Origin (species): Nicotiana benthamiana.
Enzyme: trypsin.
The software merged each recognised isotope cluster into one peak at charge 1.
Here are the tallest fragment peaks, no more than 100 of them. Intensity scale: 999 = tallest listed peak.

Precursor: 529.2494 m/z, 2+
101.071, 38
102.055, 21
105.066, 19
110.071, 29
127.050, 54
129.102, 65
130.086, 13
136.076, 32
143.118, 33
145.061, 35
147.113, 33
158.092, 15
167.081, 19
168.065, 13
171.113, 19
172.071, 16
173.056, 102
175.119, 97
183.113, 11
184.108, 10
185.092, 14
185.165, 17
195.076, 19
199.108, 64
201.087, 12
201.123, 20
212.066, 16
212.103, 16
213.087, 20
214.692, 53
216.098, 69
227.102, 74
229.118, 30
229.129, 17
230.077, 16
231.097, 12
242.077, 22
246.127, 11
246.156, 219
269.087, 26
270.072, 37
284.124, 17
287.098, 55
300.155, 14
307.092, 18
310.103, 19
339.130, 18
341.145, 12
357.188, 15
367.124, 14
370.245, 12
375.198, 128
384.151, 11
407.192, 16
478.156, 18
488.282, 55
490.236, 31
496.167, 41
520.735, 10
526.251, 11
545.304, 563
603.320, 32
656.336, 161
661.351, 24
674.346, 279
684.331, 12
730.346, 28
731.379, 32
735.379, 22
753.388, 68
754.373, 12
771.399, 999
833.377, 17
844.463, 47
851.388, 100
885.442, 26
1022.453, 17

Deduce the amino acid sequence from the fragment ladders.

With a charge of 2+, the precursor at m/z 529.2494 amounts to 1056.484 Da as a neutral molecule.

Stepping through the y ions from the C-terminus, beginning from water plus a proton (19.018):
y1 175.119: +156.101 = R
y2 246.156: +71.037 = A
y3 375.198: +129.042 = E
y4 488.282: +113.084 = L/I
y5 545.304: +57.022 = G
y6 674.346: +129.042 = E
y7 771.399: +97.053 = P
y8 885.442: +114.043 = N
From the last y ion to the intact peptide (MH+): 172.05 = tentatively D + G, order unknown

b series, N-terminal end first, starting from the mass of a proton (1.007):
b2 173.056: +172.049 = tentatively D + G, order unknown
b3 287.098: +114.042 = N
b4 384.151: +97.053 = P

So far the sequence reads [gap 172.049]NPEGLEAR, with masses in place of the unread parts. Each L may be isoleucine.

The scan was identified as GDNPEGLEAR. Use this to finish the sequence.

172.049 = GD (calculated 172.048)
Total: 1056.484 Da calculated, 1056.484 Da from the precursor.

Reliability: very strong
Ion assignments:
y7 771.399
y5 545.304
y6 674.346
y2 246.156
y6-H2O 656.336
y3 375.198
b2 173.056
y1 175.119
internal PE 227.102
y7-H2O 753.388
internal PE-CO 199.108
y4 488.282
b3 287.098
b5-NH3 496.167
b3-NH3 270.072
a2 145.061
internal GL-CO 143.118
y8 885.442
b3-H2O 269.087
imm(E) 102.055
internal GL 171.113
internal PEG 284.124
y2-NH3 229.129
internal DN 230.077
internal NP 212.103
y1-NH3 158.092
y3-H2O 357.188
b4-NH3 367.124
internal EGL 300.155
y7-NH3 754.373
internal EA 201.087
internal NPE 341.145
internal PEGLE 526.251
b4 384.151
internal NP-CO 184.108
prec-NH3^2 520.735